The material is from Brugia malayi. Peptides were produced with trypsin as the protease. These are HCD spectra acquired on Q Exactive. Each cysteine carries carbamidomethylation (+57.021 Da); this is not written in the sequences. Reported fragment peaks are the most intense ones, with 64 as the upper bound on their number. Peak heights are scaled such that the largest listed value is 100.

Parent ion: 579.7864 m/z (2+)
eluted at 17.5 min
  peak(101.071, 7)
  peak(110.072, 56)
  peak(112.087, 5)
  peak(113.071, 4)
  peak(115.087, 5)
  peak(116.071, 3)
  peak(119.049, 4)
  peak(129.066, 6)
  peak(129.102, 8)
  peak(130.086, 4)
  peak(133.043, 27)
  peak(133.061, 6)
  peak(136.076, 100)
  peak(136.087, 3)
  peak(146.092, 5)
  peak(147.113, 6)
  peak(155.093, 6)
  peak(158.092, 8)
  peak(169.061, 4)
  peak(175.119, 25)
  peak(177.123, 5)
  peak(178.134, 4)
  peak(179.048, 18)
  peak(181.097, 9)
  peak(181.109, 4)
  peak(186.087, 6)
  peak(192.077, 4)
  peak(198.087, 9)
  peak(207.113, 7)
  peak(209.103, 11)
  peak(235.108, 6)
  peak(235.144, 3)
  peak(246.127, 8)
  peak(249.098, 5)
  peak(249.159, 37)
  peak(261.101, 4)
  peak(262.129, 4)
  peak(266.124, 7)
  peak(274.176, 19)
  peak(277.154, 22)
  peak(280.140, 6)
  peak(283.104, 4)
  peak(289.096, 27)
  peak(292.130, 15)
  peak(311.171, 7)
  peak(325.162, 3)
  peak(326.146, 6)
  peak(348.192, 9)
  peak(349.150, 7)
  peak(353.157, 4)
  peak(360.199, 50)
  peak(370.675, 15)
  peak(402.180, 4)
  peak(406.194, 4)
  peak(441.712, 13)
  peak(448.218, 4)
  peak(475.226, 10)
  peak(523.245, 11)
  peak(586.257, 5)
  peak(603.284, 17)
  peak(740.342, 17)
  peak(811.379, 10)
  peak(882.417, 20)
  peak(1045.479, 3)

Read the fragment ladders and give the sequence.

Given a precursor m/z of 579.7864 and a charge of 2+, the neutral mass equals 1157.558 Da.

y ions: C-terminus first, starting mass water plus a proton (19.018):
y1 175.119: +156.101 = R
y3 360.199: +185.080 = a gap that may be A + N, or G + Q (this step gives no order)
y4 475.226: +115.027 = D
y5 603.284: +128.058 = Q
y6 740.342: +137.058 = H
y7 811.379: +71.037 = A
y8 882.417: +71.038 = A
y9 1045.479: +163.062 = Y
MH+ - last y ion: 113.09 = L/I

b series (read from the N-terminus; start 1.007, a proton):
b2 277.154: +276.147 = a gap that may be L/I + Y (this step gives no order)
b3 348.192: +71.038 = A

Together the steps give LYAAHQD[185.080 Da]R, with each open stretch written as its mass. Mass does not tell L from I, so L stands for either.

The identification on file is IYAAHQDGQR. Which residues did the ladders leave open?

185.080 Da is GQ, whose residues add up to 185.080.
Total: 1157.558 Da calculated, 1157.558 Da from the precursor.

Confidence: 99%
What each peak is: {"immonium Q": 101.071, "immonium H": 110.072, "immonium R-NH3": 112.087, "immonium Y": 136.076, "y1-NH3": 158.092, "y1": 175.119, "int. AH-CO": 181.109, "int. GQ": 186.087, "int. YA-CO": 207.113, "int. AH": 209.103, "int. YA": 235.108, "a2": 249.159, "int. HQ": 266.124, "b2": 277.154, "int. AAH": 280.140, "b3": 348.192, "y3": 360.199, "y6 2+": 370.675, "y7 2+": 406.194, "y8 2+": 441.712, "y4": 475.226, "y9 2+": 523.245, "y5-NH3": 586.257, "y5": 603.284, "y6": 740.342, "y7": 811.379, "y8": 882.417, "y9": 1045.479}